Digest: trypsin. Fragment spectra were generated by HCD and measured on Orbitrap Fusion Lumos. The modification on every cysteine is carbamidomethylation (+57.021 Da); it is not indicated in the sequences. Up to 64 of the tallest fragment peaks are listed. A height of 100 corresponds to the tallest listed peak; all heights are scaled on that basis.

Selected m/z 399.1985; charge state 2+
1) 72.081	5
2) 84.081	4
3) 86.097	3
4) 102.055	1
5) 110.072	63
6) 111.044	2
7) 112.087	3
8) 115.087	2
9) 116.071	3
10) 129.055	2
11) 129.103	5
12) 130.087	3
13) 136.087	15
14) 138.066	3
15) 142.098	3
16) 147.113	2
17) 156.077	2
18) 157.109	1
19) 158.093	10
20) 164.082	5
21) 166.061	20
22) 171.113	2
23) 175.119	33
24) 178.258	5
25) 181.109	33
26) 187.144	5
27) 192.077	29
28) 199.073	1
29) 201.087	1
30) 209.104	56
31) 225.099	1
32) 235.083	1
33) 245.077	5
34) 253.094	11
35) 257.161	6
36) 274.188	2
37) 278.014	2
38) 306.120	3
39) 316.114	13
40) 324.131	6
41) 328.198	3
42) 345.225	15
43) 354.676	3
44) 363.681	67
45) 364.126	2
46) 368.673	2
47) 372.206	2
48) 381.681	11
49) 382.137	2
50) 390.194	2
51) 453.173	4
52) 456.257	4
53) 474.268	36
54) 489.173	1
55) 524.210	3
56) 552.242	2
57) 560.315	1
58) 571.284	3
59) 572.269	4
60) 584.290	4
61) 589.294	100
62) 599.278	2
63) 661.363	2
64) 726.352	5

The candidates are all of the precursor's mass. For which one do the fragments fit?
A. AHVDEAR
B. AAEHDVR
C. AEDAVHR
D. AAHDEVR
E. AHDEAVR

Select E (AHDEAVR). Matched b and y ion counts: 6 for A, 5 for B, 5 for C, 5 for D and 11 for E.

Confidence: 0.99
Fragment ions: y5 at 589.294 | y6^2+ at 363.681 | imm. H at 110.072 | b2 at 209.104 | y4 at 474.268 | y1 at 175.119 | a2 at 181.109 | y3 at 345.225 | internal-DEA at 316.114 | internal-HD at 253.094 | y1-NH3 at 158.093 | y2-NH3 at 257.161 | b3 at 324.131 | internal-DE at 245.077 | y6 at 726.352 | imm. V at 72.081 | b4 at 453.173 | y4-H2O at 456.257 | y5-NH3 at 572.269 | b3-H2O at 306.120 | y3-NH3 at 328.198 | y6-H2O^2+ at 354.676 | imm. R-NH3 at 112.087 | b5 at 524.210 | y5-H2O at 571.284 | y2 at 274.188 | prec-H2O^2+ at 390.194 | internal-HDE at 382.137 | internal-AV at 171.113 | internal-HDE-H2O at 364.126 | y1-H2O at 157.109 | internal-HD-CO at 225.099 | internal-EA at 201.087 | imm. E at 102.055